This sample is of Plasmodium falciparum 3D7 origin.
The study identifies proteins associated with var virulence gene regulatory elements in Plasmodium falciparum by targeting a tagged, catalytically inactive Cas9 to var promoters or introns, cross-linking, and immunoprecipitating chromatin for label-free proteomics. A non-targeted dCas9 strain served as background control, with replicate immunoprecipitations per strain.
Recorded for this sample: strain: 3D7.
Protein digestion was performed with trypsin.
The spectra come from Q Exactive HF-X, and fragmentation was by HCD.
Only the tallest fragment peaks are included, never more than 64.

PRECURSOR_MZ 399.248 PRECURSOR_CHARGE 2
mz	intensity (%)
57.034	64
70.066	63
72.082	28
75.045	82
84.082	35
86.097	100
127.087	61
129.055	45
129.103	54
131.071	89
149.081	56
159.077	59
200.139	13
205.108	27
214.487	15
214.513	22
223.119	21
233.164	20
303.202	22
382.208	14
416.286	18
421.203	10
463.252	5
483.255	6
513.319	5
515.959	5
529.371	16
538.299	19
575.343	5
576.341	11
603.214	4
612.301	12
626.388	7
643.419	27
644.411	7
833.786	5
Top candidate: GPNLLGVK [firm, 99%]
PTMs: none
Calculated monoisotopic mass: 796.4807 Da
Bonds covered: 4 of 7
Species: Plasmodium falciparum
Annotated peaks: 303.202 y3, 416.286 y4, 529.371 y5, 643.419 y6, 382.208 b4, 129.103 y1-H2O, 626.388 y6-NH3, 127.087 a2, 70.066 immonium P, 72.082 immonium V, 84.082 immonium K-NH3, 86.097 immonium L/I